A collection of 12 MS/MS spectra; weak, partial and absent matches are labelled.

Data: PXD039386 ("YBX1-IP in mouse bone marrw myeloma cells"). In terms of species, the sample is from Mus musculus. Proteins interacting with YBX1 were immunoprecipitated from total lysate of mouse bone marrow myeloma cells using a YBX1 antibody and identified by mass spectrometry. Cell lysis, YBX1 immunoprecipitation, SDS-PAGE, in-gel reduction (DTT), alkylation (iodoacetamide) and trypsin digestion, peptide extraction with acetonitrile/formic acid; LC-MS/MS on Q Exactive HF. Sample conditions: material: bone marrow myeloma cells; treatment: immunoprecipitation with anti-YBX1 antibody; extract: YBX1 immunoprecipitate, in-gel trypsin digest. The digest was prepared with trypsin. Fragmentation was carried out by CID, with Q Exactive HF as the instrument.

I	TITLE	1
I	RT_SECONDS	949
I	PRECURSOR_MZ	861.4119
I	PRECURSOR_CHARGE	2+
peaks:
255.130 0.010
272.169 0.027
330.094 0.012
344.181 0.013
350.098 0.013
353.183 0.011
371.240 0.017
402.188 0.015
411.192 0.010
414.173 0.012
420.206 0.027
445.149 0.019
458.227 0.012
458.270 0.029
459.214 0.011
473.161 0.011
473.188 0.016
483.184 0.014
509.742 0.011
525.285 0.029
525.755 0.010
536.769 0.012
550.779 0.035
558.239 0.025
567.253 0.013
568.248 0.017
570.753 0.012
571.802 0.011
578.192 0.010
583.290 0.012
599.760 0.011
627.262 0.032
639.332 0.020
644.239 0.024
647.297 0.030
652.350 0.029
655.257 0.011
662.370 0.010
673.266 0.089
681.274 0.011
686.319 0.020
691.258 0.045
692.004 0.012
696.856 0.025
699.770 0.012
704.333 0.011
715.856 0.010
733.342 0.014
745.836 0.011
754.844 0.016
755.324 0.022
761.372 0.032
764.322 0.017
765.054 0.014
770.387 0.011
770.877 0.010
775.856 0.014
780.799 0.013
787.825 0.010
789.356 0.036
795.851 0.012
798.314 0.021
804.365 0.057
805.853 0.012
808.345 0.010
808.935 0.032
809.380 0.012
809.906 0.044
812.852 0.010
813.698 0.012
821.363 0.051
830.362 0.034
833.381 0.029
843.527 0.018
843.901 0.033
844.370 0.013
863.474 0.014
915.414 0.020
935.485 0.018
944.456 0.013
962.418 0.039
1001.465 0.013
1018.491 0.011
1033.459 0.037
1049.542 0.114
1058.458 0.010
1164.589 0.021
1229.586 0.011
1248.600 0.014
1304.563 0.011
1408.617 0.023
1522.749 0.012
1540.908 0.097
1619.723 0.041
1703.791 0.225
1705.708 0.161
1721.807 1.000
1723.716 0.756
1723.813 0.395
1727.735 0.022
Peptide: AEEDIDPNSVH(cam)SVPR
Conf.: 40%
Alternative assignments: other, 60%
Observed mass: 1720.809 Da
Peak annotations: 272.17 [y2+], 371.24 [y3+], 458.27 [y4+], 652.35 [y5+], 1049.54 [y9+], 525.29 [y9++], 1164.59 [y10+], 639.33 [y11++], 696.86 [y12++], 761.37 [y13++], 445.15 [b4+], 558.24 [b5+], 673.27 [b6+], 935.49 [y8-NH3+], 655.26 [b6-H2O+], 1721.81 [parent+]

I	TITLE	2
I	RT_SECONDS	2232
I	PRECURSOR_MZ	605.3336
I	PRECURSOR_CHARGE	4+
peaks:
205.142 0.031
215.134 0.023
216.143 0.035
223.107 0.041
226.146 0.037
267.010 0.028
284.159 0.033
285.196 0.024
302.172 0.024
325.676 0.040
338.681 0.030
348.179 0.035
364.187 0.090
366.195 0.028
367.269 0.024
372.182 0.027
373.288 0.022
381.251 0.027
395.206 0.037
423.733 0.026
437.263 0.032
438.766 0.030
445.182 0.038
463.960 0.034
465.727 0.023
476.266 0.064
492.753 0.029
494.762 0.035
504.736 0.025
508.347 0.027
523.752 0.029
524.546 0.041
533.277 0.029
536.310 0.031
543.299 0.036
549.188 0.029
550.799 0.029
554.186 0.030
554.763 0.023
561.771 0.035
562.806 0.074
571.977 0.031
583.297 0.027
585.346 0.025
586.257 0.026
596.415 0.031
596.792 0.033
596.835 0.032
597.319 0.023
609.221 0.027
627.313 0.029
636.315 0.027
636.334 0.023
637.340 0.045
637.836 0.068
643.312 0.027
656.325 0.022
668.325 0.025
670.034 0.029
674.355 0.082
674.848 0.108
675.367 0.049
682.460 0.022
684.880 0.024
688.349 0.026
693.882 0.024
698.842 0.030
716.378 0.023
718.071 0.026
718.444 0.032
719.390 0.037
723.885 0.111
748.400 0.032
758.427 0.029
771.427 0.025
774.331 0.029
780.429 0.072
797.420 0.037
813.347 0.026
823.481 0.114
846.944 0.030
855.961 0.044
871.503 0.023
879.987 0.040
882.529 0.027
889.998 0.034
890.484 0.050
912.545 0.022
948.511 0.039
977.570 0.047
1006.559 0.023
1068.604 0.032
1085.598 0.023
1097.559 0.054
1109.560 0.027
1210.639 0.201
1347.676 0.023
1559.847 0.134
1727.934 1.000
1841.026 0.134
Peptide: TLSYLLPAIVHINH(cam)QPFLER
Conf.: 60%
Alternative assignments: TLSYLLPAIVHINHQPFLE(cam)R, 10%; other, 30%
The peaks do not settle the modification site.
Observed mass: 2417.305 Da
Peak annotations for the leading candidate: 1097.56 [y8+], 1210.64 [y9+], 1347.68 [y10+], 674.36 [y10++], 723.89 [y11++], 1559.85 [y12+], 780.43 [y12++], 1727.93 [y14+], 1841.03 [y15+], 977.57 [y16++], 302.17 [b3+], 771.43 [y6-H2O+], 855.96 [y14-NH3++], 284.16 [b3-H2O+], 364.19 [int(LSY)], 381.25 [int(PAIV)]

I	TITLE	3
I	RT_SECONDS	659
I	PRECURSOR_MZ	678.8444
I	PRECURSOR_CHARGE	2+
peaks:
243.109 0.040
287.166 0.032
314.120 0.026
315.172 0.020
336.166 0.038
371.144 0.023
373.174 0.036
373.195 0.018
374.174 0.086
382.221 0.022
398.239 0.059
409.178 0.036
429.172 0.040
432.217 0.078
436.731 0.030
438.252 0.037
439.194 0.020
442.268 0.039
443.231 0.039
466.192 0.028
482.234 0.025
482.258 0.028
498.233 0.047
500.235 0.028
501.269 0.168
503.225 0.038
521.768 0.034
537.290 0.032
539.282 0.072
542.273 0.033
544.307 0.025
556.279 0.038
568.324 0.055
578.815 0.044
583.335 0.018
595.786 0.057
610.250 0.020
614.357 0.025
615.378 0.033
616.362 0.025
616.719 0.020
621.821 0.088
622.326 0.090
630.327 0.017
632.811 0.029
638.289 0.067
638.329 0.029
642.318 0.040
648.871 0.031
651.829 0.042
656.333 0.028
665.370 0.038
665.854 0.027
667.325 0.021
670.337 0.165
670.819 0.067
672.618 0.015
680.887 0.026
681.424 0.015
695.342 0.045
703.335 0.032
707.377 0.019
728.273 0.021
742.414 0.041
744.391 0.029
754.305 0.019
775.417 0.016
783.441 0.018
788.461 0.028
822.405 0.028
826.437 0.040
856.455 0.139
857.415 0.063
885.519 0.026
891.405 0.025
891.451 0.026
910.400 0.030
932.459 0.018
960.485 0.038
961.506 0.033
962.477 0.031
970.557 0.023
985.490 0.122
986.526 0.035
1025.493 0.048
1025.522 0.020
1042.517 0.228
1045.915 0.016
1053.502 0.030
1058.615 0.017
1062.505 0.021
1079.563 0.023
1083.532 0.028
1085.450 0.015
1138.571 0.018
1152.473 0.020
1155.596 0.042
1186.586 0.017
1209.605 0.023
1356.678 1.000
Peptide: GGSLGENQIKD(-h2o)EK
Conf.: 35%
Alternative assignments: GGSLGENQIKDE(-h2o)K, 25%; other, 40%
The peaks do not settle the modification site.
Observed mass: 1355.674 Da
Peak annotations for the leading candidate: 373.17 [y3+], 501.27 [y4+], 614.36 [y5+], 742.41 [y6+], 856.46 [y7+], 985.49 [y8+], 1042.52 [y9+], 521.77 [y9++], 1155.60 [y10+], 621.82 [y11++], 315.17 [b4+], 1025.49 [y9-NH3+], 1138.57 [y10-NH3+], 670.34 [parent-NH3++], 1356.68 [parent+], 429.17 [int(GENQ)], 622.33 [y11++ 13C]

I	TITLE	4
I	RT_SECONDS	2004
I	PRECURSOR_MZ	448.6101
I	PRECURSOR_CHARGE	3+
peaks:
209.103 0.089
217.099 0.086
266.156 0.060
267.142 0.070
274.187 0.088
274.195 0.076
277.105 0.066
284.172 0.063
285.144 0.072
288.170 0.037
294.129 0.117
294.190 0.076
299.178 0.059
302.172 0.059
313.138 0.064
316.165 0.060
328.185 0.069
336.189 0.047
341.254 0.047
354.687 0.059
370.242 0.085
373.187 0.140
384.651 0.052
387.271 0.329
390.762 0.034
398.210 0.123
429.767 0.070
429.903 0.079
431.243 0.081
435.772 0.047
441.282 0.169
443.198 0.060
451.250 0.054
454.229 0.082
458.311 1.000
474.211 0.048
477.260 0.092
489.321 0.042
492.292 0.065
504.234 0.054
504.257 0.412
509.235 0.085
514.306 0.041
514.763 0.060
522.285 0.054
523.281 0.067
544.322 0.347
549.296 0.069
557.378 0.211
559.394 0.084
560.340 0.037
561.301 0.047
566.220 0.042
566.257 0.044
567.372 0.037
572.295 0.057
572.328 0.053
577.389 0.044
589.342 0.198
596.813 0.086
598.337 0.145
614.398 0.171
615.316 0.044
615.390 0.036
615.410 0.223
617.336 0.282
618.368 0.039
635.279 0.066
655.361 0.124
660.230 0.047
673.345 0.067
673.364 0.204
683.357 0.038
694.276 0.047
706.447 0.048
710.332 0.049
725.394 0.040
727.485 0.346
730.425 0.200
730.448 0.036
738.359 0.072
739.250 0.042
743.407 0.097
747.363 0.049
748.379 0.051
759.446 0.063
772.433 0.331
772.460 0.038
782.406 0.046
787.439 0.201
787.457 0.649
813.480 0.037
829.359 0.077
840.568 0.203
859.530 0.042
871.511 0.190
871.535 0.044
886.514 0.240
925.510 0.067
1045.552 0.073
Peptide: (pyro)-EAIAHLLGVALVR
Conf.: 70%
Alternative assignments: other, 30%
Observed mass: 1342.808 Da
Peak annotations: 274.19 [y2+], 387.27 [y3+], 458.31 [y4+], 557.38 [y5+], 614.40 [y6+], 727.49 [y7+], 840.57 [y8+], 489.32 [y9++], 504.26 [b5+], 617.34 [b6+], 730.43 [b7+], 787.44 [b8+], 886.51 [b9+], 370.24 [y3-NH3+], 441.28 [y4-NH3+], 589.34 [a6+], 759.45 [a8+]

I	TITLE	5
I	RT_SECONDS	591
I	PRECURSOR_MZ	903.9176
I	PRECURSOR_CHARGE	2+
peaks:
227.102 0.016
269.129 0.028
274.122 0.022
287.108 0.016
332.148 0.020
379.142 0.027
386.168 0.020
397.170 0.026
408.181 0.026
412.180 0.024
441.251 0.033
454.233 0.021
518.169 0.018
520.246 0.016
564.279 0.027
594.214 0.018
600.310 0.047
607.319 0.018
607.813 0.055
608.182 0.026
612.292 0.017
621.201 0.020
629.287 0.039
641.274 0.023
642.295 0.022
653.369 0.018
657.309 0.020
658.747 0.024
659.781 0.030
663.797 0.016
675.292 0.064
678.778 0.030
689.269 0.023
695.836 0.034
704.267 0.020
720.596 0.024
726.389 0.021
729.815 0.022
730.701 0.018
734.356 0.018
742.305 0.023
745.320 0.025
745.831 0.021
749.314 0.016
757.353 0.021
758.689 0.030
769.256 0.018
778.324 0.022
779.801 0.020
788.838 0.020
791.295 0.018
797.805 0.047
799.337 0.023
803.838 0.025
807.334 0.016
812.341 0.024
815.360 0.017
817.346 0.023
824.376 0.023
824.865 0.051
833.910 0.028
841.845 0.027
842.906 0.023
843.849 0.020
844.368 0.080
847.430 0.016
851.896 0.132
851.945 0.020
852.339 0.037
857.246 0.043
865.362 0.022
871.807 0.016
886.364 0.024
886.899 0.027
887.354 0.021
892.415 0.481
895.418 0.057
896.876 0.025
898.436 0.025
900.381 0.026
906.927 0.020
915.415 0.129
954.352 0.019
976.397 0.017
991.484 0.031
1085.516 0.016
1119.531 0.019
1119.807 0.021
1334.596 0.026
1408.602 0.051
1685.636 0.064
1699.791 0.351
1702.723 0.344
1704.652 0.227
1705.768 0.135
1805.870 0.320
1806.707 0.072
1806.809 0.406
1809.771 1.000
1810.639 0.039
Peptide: no confident match
Observed mass: 1805.821 Da

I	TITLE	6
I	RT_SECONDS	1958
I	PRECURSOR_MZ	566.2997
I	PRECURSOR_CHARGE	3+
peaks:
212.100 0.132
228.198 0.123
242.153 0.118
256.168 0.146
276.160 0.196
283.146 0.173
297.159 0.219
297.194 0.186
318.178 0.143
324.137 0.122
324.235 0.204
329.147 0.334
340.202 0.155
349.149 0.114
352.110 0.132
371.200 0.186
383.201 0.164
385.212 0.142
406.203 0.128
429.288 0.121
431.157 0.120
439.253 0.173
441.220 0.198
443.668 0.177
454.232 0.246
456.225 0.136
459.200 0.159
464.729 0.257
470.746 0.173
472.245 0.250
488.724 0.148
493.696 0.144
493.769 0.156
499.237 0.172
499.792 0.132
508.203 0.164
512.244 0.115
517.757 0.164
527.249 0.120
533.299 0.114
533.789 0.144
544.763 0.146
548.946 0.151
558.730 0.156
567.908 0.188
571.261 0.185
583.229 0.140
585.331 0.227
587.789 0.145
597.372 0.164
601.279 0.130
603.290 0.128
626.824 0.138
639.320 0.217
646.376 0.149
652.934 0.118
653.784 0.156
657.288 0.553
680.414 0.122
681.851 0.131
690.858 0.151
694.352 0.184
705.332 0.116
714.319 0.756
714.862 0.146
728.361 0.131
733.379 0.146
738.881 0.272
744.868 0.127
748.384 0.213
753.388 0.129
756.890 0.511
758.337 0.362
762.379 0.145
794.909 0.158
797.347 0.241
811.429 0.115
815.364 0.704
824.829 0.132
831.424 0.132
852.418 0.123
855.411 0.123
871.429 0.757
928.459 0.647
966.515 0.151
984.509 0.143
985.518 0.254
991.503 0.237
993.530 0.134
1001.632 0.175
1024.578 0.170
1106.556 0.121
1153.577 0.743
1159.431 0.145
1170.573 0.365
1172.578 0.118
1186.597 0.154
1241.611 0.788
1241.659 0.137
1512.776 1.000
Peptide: ALSAIAE(cam)LLTSEHER
Conf.: 50%
Alternative assignments: ALSAIAELLTSE(cam)HER, 20%; other, 30%
The peaks do not settle the modification site.
Observed mass: 1695.877 Da
Peak annotations for the leading candidate: 441.22 [y3+], 657.29 [y5+], 329.15 [y5++], 758.34 [y6+], 871.43 [y7+], 984.51 [y8+], 1170.57 [y9+], 1241.61 [y10+], 1512.78 [y13+], 756.89 [y13++], 966.52 [y8-H2O+], 748.38 [y13-NH3++]

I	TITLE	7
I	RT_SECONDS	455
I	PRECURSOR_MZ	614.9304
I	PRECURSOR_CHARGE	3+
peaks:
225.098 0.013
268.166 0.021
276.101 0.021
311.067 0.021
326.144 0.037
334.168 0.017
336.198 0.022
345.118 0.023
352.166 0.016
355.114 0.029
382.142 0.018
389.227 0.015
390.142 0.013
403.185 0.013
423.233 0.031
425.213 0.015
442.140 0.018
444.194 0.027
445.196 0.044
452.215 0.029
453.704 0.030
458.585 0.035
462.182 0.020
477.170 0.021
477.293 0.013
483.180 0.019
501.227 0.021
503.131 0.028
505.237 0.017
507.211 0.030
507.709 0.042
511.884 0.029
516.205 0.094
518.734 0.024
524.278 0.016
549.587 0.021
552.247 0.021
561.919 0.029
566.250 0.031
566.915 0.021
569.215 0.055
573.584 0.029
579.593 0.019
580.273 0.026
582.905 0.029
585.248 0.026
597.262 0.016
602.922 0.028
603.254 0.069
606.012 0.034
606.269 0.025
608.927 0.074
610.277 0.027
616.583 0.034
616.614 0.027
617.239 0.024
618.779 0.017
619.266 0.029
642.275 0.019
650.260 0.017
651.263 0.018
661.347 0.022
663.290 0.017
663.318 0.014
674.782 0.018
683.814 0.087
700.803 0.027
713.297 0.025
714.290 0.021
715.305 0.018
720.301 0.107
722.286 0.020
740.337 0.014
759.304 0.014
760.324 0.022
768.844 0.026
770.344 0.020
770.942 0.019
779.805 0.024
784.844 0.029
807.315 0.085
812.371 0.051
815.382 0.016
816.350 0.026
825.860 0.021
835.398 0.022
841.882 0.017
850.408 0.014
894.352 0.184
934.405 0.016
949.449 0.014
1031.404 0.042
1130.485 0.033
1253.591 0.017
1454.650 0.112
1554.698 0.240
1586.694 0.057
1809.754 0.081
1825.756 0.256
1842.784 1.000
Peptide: C(cam)QTSHVVHSSC(cam)QRPC(cam)
Conf.: 99%
Molecular formula: C71H115N27O25S3
Theoretical neutral mass: 1841.7720 Da
Cleavages seen: 11 of 14
Observed mass: 1841.769 Da
Peak annotations: 276.10 [y2+], 720.30 [y5+], 807.32 [y6+], 894.35 [y7+], 1031.40 [y8+], 516.21 [y8++], 1130.49 [y9+], 683.81 [y11++], 1554.70 [y13+], 841.88 [y14++], 390.14 [b3+], 477.17 [b4+], 713.30 [b6+], 812.37 [b7+], 949.45 [b8+], 518.73 [b9++], 642.28 [b11++], 507.21 [y8-H2O++], 606.27 [y10-H2O++], 768.84 [y13-H2O++], 608.93 [parent-H2O+++], 1842.78 [parent+], 326.14 [int(TSH)], 423.23 [int(SHVV)], 425.21 [int(TSHV)], 445.20 [int(C(cam)QR)]

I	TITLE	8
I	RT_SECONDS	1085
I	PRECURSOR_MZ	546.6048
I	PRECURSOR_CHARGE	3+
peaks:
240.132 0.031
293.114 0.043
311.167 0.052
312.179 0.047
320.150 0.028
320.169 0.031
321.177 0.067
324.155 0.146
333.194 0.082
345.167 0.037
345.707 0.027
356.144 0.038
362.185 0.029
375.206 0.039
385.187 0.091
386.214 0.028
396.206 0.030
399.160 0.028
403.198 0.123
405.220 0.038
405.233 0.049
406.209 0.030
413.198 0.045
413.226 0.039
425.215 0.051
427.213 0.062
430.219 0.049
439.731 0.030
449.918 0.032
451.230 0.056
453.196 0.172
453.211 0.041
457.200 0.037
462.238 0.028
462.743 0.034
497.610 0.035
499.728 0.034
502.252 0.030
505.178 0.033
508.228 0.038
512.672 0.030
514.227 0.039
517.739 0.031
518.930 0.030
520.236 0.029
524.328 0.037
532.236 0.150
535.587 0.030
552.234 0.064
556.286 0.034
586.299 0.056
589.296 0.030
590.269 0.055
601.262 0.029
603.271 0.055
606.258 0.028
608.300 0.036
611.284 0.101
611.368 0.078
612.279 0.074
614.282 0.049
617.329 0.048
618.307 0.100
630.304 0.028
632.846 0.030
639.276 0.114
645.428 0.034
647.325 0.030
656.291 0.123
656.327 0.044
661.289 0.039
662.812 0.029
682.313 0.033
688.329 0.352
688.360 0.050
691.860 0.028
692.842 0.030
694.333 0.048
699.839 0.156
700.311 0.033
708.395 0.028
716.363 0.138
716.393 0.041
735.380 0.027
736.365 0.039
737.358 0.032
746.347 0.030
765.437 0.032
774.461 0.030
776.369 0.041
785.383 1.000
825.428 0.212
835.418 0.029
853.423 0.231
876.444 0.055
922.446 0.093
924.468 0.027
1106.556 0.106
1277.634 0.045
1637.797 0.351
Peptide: (pyro)-EKYELAHPPEEWK
Conf.: 70%
Alternative assignments: other, 30%
Observed mass: 1636.793 Da
Peak annotations: 333.19 [y2+], 462.24 [y3+], 688.33 [y5+], 785.38 [y6+], 922.45 [y7+], 1106.56 [y9+], 618.31 [y10++], 699.84 [y11++], 240.13 [b2+], 403.20 [b3+], 532.24 [b4+], 716.36 [b6+], 853.42 [b7+], 427.21 [b7++], 746.35 [b12++], 453.21 [y7-NH3++], 385.19 [b3-H2O+], 514.23 [b4-H2O+], 835.42 [b7-H2O+], 375.21 [a3+], 825.43 [a7+], 1637.80 [parent+], 293.11 [int(YE)], 324.16 [int(PPE)], 356.14 [int(PEE)], 451.23 [int(ELAH)], 453.20 [int(PPEE)], 639.28 [int(PPEEW)]

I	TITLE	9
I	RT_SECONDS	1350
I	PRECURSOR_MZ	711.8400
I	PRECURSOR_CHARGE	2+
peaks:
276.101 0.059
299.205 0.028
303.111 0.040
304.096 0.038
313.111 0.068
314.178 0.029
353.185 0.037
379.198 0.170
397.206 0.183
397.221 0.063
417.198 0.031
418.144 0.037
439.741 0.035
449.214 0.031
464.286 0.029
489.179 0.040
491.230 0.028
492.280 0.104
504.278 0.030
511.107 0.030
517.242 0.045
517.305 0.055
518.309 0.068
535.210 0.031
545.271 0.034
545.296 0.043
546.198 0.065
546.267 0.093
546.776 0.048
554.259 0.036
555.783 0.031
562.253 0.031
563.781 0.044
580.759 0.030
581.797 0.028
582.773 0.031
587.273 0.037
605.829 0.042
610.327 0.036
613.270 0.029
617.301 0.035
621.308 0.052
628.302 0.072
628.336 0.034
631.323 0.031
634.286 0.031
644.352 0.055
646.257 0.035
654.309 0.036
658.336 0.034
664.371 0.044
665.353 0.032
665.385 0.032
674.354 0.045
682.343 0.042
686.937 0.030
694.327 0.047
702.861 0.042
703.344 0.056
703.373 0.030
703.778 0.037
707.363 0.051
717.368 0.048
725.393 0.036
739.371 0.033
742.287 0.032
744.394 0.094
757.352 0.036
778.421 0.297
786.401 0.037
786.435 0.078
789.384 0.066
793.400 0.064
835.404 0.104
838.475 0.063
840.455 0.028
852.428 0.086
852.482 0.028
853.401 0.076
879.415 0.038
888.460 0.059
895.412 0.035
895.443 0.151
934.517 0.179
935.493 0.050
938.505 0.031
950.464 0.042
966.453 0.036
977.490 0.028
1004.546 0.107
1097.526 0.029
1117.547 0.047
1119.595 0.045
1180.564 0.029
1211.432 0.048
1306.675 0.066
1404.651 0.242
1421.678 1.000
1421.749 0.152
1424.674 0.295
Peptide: (carb)-MENAGVNFVVSGR
Conf.: 35%
Alternative assignments: other, 65%
Observed mass: 1421.665 Da
Peak annotations: 517.31 [y5+], 664.37 [y6+], 778.42 [y7+], 934.52 [y9+], 1119.60 [y11+], 304.10 [b2+], 418.14 [b3+], 489.18 [b4+], 546.20 [b5+], 742.29 [b7-NH3+], 276.10 [a2+]

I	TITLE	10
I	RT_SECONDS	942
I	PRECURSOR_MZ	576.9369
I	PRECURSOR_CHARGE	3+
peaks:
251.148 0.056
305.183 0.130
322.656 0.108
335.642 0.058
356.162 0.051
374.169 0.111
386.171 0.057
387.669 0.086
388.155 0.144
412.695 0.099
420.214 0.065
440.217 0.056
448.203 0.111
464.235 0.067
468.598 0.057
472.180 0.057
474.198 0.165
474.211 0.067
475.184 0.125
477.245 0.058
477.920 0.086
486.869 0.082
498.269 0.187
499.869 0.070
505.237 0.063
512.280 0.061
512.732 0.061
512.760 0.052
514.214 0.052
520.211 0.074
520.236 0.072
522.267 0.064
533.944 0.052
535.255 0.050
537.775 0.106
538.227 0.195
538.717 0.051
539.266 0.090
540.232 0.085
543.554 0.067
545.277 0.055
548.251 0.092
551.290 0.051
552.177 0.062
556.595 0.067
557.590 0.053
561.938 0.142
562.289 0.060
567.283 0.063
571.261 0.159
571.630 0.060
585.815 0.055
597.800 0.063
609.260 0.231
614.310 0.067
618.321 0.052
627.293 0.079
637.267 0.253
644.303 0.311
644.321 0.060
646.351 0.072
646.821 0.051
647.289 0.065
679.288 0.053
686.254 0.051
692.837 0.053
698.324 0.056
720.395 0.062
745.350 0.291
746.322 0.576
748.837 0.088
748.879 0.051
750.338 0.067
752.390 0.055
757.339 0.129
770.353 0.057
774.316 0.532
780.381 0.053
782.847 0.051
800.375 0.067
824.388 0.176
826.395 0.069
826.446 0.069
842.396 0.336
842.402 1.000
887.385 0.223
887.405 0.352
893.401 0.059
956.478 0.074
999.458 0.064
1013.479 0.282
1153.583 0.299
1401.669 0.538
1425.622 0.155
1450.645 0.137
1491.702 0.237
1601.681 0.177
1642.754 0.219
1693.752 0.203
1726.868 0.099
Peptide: unknown
Observed mass: 1727.789 Da

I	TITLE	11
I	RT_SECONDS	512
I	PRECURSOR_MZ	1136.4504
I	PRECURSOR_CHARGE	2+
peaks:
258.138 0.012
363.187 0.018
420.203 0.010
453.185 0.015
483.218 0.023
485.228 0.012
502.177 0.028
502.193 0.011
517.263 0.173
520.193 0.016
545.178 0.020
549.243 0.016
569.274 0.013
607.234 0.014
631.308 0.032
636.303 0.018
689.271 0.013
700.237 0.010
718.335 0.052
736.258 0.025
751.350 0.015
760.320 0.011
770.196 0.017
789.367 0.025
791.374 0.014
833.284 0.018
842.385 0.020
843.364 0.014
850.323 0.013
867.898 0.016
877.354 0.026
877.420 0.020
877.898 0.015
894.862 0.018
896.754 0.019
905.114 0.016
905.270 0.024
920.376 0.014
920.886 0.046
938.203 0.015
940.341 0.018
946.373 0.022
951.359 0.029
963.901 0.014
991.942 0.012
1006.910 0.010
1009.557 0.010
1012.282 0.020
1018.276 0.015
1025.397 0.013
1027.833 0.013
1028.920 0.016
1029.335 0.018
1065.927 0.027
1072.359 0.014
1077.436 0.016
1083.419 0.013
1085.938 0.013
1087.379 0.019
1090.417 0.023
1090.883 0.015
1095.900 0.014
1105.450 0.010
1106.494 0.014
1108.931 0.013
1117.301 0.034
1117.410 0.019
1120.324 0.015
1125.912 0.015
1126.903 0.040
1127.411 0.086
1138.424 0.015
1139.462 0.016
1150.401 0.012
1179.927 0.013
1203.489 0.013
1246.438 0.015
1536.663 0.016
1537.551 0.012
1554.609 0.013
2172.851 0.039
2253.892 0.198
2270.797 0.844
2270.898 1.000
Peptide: DTESSSENTTDNN(deam)SASNPGSEK
Conf.: 40%
Alternative assignments: DTESSSENTTDN(deam)NSASNPGSEK, 30%; DTESSSEN(deam)TTDNNSASNPGSEK, 15%; other, 15%
The peaks do not settle the modification site.
Protein: Trinucleotide repeat-containing gene 6B protein (Tnrc6b, Q8BKI2)
Observed mass: 2270.886 Da
Peak annotations for the leading candidate: 363.19 [y3+], 420.20 [y4+], 517.26 [y5+], 631.31 [y6+], 718.34 [y7+], 789.37 [y8+], 1536.66 [y15+], 920.38 [y18++], 963.90 [y19++], 520.19 [b5+], 736.26 [b7+], 951.36 [b9+], 1203.49 [y12-NH3+], 760.32 [y15-NH3++], 502.18 [b5-H2O+], 833.28 [b8-NH3+], 1150.40 [b11-NH3+], 1537.55 [b15-NH3+]

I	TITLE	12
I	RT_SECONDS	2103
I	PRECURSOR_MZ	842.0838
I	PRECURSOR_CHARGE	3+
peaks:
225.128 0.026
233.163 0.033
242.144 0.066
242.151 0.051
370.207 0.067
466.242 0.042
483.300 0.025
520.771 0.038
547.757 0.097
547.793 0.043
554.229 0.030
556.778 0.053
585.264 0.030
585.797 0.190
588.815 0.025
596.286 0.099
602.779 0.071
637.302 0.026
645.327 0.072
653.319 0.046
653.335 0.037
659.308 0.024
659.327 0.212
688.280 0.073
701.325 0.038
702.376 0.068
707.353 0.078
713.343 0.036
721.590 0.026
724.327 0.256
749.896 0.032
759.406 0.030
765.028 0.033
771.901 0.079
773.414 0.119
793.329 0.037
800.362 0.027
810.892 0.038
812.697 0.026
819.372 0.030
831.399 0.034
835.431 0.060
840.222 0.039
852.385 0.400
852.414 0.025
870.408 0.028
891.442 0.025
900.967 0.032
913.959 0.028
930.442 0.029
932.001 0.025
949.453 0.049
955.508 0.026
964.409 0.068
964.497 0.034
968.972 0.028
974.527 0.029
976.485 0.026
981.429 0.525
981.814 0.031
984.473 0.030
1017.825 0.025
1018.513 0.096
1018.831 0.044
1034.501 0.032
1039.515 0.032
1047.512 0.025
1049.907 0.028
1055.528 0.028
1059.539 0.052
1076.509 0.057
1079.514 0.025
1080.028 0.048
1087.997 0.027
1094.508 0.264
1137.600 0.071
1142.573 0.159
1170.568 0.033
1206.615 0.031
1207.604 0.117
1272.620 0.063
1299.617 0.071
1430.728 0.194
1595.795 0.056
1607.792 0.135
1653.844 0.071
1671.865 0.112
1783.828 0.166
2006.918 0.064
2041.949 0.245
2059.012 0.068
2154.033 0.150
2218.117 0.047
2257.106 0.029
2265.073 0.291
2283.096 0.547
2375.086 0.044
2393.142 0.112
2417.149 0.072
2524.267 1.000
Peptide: LQQLFNHTM(cam)FILEQEEYQR
Conf.: 65%
Alternative assignments: LQQLFNH(cam)TMFILEQEEYQR, 10%; other, 25%
The peaks do not settle the modification site.
Observed mass: 2523.230 Da
Peak annotations for the leading candidate: 466.24 [y3+], 724.33 [y5+], 852.39 [y6+], 981.43 [y7+], 1094.51 [y8+], 547.76 [y8++], 1207.60 [y9+], 2041.95 [y15+], 2283.10 [y17+], 242.15 [b2+], 370.21 [b3+], 483.30 [b4+], 1170.57 [b9+], 585.80 [b9++], 659.33 [b10++], 1430.73 [b11+], 900.97 [b14++], 2059.01 [b16+], 964.41 [y7-NH3+], 1076.51 [y8-H2O+], 2265.07 [y17-H2O+], 2393.14 [y18-H2O+], 964.50 [b8-H2O+], 1299.62 [b10-H2O+], 707.35 [b11-NH3++], 1142.57 [a9+]